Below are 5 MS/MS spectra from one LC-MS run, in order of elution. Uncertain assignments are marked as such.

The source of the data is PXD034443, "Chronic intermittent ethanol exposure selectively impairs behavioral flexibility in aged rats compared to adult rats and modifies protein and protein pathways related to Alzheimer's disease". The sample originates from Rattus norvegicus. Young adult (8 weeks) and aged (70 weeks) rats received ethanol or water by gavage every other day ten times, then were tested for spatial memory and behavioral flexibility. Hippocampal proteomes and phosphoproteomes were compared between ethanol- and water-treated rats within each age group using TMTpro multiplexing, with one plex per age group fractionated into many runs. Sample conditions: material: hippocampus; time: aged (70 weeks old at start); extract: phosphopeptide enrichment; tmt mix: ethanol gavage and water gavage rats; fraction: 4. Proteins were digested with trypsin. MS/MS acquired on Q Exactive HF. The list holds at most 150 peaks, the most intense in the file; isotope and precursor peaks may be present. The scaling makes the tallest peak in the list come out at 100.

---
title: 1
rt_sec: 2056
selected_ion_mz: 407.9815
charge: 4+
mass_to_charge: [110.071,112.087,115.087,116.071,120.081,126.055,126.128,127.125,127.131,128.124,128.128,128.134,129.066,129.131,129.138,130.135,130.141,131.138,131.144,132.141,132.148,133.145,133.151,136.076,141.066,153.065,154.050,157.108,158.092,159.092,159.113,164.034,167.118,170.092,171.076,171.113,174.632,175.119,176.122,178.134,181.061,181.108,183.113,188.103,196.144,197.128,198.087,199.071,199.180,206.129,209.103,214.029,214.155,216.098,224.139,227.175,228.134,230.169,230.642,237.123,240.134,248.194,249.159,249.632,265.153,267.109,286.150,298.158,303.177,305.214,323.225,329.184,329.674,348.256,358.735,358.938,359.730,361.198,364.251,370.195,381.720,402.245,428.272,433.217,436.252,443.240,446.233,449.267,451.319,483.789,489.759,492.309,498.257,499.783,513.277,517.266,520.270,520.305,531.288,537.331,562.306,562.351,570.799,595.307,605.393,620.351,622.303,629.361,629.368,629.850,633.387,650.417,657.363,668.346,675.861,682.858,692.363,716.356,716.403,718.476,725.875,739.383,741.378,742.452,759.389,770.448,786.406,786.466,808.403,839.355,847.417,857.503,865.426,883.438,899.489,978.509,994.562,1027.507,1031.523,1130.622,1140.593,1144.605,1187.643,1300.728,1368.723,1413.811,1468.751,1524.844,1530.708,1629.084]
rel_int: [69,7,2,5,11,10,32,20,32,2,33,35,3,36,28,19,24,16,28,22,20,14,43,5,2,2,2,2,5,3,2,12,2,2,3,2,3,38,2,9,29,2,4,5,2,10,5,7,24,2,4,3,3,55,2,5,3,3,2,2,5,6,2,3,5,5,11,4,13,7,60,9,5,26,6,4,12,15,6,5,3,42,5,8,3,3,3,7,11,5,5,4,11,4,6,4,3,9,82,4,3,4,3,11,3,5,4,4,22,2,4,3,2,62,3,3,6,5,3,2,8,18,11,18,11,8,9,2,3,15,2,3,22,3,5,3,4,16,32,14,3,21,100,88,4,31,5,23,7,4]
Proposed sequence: (+304.21)-SQLLGSAHEVQR, probability 99%
Precursor mass error: +0.1 ppm | Explained intensity: 49%
Peak labels: 531.288 (y4), 110.071 (immonium H), 668.346 (y5), 216.098 (GSA internal), 133.151 (tag reporter), 402.245 (y3), 175.119 (y1), 129.131 (tag reporter), 128.134 (tag reporter), 128.128 (tag reporter), 126.128 (tag reporter), 127.131 (tag reporter), 129.138 (tag reporter), 131.144 (tag reporter), 130.141 (tag reporter), 865.426 (y8-H2O), 132.141 (tag reporter), 127.125 (tag reporter), 132.148 (tag reporter), 130.135 (tag reporter), 739.383 (y6), 131.138 (tag reporter), 133.145 (tag reporter), 303.177 (y2), 286.150 (y2-NH3), 329.184 (LGSA internal), 520.305 (b2), 433.217 (y8-H2O++), 305.214 (intact tag), 112.087 (immonium R-NH3), 513.277 (y4-H2O), 364.251 (a1), 158.092 (y1-NH3), 489.759 (y9-H2O++), 198.087 (GSA-H2O internal), 370.195 (y6++), 492.309 (a2), 633.387 (b3), 883.438 (y8), 605.393 (a3), 808.403 (y7-H2O), 978.509 (y9-H2O), 786.466 (b5-NH3), 176.122 (y1 isotope), 157.108 (y1-H2O), 128.124 (tag reporter)

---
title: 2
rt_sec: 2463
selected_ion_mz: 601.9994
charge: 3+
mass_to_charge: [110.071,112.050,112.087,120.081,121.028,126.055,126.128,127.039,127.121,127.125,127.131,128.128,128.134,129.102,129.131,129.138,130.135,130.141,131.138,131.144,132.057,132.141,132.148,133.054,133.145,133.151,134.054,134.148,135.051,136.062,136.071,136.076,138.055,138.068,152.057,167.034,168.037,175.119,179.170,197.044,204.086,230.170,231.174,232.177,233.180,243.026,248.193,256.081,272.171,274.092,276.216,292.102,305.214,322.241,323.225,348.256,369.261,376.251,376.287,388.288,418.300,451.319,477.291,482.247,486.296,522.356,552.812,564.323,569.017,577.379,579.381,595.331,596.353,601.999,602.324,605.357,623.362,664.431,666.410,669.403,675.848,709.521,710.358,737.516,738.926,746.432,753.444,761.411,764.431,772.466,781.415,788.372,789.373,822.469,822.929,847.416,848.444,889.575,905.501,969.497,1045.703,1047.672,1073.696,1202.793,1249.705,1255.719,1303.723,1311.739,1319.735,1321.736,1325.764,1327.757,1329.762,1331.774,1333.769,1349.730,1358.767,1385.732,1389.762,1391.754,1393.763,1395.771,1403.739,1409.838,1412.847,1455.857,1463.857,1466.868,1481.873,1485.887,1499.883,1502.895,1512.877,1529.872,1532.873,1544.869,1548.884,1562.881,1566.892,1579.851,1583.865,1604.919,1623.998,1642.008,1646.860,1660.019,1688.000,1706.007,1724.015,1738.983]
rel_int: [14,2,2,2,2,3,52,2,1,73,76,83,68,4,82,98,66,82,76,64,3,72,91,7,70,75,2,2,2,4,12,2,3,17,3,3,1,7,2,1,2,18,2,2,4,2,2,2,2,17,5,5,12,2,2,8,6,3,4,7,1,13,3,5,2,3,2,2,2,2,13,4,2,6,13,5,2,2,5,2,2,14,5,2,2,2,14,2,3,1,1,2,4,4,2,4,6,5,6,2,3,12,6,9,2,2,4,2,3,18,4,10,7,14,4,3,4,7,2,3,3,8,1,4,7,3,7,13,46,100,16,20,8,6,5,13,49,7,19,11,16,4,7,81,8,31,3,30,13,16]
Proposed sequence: (+304.21)-K(+304.21)M(+15.99)S(+79.97)SSGAK(+304.21), probability 85% / (+304.21)-K(+304.21)M(+15.99)SS(+79.97)SGAK(+304.21), probability 5%
The doubt is over which residue is modified.
Precursor mass error: -1.1 ppm | Explained intensity: 56% | From protein: 2',3'-cyclic-nucleotide 3'-phosphodiesterase (Cnp, P13233)
Peak labels, assuming the first: 129.138 (tag reporter), 132.148 (tag reporter), 128.128 (tag reporter), 130.141 (tag reporter), 129.131 (tag reporter), 131.138 (tag reporter), 127.131 (tag reporter), 133.151 (tag reporter), 127.125 (tag reporter), 132.141 (tag reporter), 133.145 (tag reporter), 128.134 (tag reporter), 130.135 (tag reporter), 131.144 (tag reporter), 126.128 (tag reporter), 709.521 (a1), 753.444 (y5), 451.319 (y1), 579.381 (y3), 305.214 (intact tag), 601.999 (prec+++), 369.261 (b1++), 666.410 (y4), 822.469 (y6-H3PO4), 477.291 (b3-H3PO4++), 522.356 (y2), 969.497 (y7-H3PO4), 737.516 (b1), 134.148 (tag reporter), 564.323 (b5-H3PO4++), 127.121 (tag reporter)

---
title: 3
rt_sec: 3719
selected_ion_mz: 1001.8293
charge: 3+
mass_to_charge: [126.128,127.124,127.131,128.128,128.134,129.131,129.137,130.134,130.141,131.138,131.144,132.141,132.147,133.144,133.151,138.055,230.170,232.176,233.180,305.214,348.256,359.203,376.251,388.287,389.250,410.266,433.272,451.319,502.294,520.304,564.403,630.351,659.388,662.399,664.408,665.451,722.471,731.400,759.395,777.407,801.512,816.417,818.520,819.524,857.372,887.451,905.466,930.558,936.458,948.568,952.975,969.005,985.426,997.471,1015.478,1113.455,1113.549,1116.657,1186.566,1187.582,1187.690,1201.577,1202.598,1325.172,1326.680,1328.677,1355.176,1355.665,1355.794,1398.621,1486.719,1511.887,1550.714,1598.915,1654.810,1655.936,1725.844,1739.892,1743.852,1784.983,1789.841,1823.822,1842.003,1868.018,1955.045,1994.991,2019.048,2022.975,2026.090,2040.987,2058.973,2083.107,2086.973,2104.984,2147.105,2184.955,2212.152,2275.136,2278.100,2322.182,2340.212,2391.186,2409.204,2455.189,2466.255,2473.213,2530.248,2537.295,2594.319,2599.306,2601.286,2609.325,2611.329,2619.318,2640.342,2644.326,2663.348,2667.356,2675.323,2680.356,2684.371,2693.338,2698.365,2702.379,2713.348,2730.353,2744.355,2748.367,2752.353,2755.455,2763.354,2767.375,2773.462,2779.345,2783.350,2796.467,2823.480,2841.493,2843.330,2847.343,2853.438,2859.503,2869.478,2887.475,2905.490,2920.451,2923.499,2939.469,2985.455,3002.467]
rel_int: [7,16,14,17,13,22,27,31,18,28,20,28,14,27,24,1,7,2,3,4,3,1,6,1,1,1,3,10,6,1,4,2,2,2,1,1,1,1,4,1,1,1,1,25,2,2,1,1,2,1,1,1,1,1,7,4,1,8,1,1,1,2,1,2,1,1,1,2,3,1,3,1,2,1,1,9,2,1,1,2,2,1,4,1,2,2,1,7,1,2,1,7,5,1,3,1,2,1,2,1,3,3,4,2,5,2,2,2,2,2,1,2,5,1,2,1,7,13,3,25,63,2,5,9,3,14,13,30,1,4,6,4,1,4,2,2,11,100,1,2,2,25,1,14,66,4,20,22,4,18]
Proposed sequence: (+304.21)-AGS(+79.97)QEGASM(+15.99)EGSRPAAPAEPGTLK(+304.21), probability 99%
Precursor mass error: -0.2 ppm | Explained intensity: 42% | From protein: HID1 domain containing (Hid1, D4A0C3)
Peak labels: 130.134 (tag reporter), 131.138 (tag reporter), 132.141 (tag reporter), 129.137 (tag reporter), 133.144 (tag reporter), 819.524 (y5), 133.151 (tag reporter), 129.131 (tag reporter), 131.144 (tag reporter), 130.141 (tag reporter), 128.128 (tag reporter), 127.124 (tag reporter), 132.147 (tag reporter), 127.131 (tag reporter), 128.134 (tag reporter), 451.319 (y1), 1655.936 (y14), 1116.657 (y8), 126.128 (tag reporter), 2083.107 (y19-CH4SO), 376.251 (b1), 502.294 (b3-H3PO4), 2086.973 (b19-H3PO4), 759.395 (b5-H3PO4), 305.214 (intact tag), 564.403 (y2), 2340.212 (y21-CH4SO), 2147.105 (y19), 1355.794 (y11), 433.272 (b2), 348.256 (a1), 2455.189 (b23-H3PO4), 630.351 (b4-H3PO4), 887.451 (b7-H3PO4), 1955.045 (y17-CH4SO), 2212.152 (y20-CH4SO), 1789.841 (b16-H3PO4), 857.372 (b5), 1550.714 (b13-H3PO4), 2473.213 (y22-H3PO4), 2530.248 (y23-H3PO4), 1784.983 (y15), 1187.690 (y9), 665.451 (y3), 948.568 (y6), 1511.887 (y12), 722.471 (y4), 816.417 (b6-H3PO4), 1868.018 (y16-CH4SO), 1202.598 (y21++), 801.512 (y5-H2O), 2184.955 (b19), 930.558 (y6-H2O), 2019.048 (y17), 410.266 (y5++), 1823.822 (b16-CH4SO), 1598.915 (y13), 2026.090 (y18-CH4SO), 985.426 (b7)

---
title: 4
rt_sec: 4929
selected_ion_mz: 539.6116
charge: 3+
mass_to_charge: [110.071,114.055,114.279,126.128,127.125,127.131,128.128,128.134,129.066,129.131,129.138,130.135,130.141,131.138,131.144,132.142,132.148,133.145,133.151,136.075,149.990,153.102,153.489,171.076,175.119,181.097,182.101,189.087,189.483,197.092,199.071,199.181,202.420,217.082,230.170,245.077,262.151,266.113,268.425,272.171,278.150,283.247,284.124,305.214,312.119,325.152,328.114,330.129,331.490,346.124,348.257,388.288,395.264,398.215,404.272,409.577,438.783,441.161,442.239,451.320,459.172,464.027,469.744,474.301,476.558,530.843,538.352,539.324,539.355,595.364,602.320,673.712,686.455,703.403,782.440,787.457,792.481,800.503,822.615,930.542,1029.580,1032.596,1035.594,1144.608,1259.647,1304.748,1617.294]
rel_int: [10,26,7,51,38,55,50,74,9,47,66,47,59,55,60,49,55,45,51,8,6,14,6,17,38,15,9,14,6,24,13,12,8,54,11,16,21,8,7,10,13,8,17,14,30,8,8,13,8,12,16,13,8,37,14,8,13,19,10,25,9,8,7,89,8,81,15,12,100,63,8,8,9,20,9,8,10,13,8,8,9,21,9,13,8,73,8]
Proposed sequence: (+42.01)-ATDELAS(+79.97)K(+304.21)LSR, probability 98%
Precursor mass error: -0.8 ppm | Explained intensity: 71% | From protein: EF-hand domain-containing protein D2 (Efhd2, Q4FZY0)
Peak labels: 474.301 (y6-H3PO4++), 530.843 (y7-H3PO4++), 128.134 (tag reporter), 1304.748 (y9-H3PO4), 129.138 (tag reporter), 595.364 (y8-H3PO4++), 131.144 (tag reporter), 130.141 (tag reporter), 127.131 (tag reporter), 132.148 (tag reporter), 131.138 (tag reporter), 217.082 (TD internal), 133.151 (tag reporter), 126.128 (tag reporter), 128.128 (tag reporter), 132.142 (tag reporter), 129.131 (tag reporter), 130.135 (tag reporter), 133.145 (tag reporter), 175.119 (y1), 127.125 (tag reporter), 312.119 (b3-H2O), 114.055 (b1), 197.092 (b2-H2O), 262.151 (y2), 703.403 (y10-H3PO4++), 441.161 (b4-H2O), 245.077 (DE internal), 189.087 (TD-CO internal), 305.214 (intact tag), 404.272 (y4++), 1144.608 (b8-H3PO4), 330.129 (b3), 199.071 (TD-H2O internal), 438.783 (y5-H3PO4++), 346.124 (TDE internal), 459.172 (b4), 395.264 (y4-H2O++), 328.114 (TDE-H2O internal)

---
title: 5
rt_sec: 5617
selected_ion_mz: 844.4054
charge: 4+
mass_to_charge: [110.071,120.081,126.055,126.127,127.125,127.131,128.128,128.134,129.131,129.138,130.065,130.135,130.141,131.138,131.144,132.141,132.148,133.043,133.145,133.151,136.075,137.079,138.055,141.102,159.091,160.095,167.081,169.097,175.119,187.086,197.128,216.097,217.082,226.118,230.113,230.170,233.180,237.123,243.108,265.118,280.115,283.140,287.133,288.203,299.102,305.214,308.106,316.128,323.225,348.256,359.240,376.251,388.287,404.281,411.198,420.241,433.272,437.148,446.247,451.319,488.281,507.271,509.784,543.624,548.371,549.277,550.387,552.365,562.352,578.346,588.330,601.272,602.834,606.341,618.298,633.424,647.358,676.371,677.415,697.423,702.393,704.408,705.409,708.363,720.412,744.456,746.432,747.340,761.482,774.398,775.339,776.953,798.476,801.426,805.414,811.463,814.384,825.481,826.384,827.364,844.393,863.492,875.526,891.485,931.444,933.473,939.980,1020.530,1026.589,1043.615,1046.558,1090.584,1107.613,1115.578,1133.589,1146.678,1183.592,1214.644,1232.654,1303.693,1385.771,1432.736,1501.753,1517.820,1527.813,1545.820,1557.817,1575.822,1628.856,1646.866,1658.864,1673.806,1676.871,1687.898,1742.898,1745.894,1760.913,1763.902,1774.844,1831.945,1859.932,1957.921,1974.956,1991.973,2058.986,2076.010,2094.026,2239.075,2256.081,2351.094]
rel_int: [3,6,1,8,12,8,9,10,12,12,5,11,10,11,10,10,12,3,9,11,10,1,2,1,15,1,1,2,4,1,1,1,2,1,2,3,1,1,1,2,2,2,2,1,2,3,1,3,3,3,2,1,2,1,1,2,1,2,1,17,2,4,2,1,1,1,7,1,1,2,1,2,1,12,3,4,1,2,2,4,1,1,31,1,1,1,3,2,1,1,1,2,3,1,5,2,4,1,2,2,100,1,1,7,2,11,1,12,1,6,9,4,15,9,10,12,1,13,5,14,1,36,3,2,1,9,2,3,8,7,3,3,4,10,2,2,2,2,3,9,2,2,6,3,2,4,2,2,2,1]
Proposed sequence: (+304.21)-DSVVWEYTDNSTGDTSS(+79.97)PK(+304.21)EEALR, probability 55% / (+304.21)-DSVVWEYTDNSTGDTS(+79.97)SPK(+304.21)EEALR, probability 25% / (+304.21)-DSVVWEYTDNSTGDT(+79.97)SSPK(+304.21)EEALR, probability 20%
The doubt is over which residue is modified.
Peak labels, assuming the first: 705.409 (b4), 159.091 (immonium W), 1020.530 (b6), 127.125 (tag reporter), 132.148 (tag reporter), 606.341 (b3), 1146.678 (y7), 129.138 (tag reporter), 129.131 (tag reporter), 130.135 (tag reporter), 131.138 (tag reporter), 133.151 (tag reporter), 131.144 (tag reporter), 136.075 (immonium Y), 130.141 (tag reporter), 132.141 (tag reporter), 128.134 (tag reporter), 133.145 (tag reporter), 128.128 (tag reporter), 127.131 (tag reporter), 126.127 (tag reporter), 891.485 (b5), 175.119 (y1), 1676.871 (y13-H3PO4), 507.271 (b2), 1575.822 (y12-H3PO4), 305.214 (intact tag), 1501.753 (y10), 1673.806 (y12), 1774.844 (y13), 1957.921 (y15-H2O), 578.346 (a3), 931.444 (y14++), 359.240 (y3), 1763.902 (y14-H3PO4), 420.241 (b1), 2094.026 (y17-H3PO4), 677.415 (a4), 488.281 (y4), 702.393 (y10-H3PO4++), 160.095 (immonium W isotope), 588.330 (b3-H2O), 863.492 (a5), 288.203 (y2), 1183.592 (b7), 137.079 (immonium Y isotope)
Apparently also in the isolation window: (+304.21)-AYHEQLSVAEITNAC(+57.02)FEPANQM(+15.99)VK(+304.21) (4+), giving 451.319 (y1), 550.387 (y2), 676.371 (b3), 697.423 (y3), 805.414 (b4), 825.481 (y4), 933.473 (b5), 1046.558 (b6), 1107.613 (y7), 1133.589 (b7), 1232.654 (b8), 1303.693 (b9), 1432.736 (b10), 1545.820 (b11), 1646.866 (b12), 1760.913 (b13), 1831.945 (b14), 1991.973 (b15)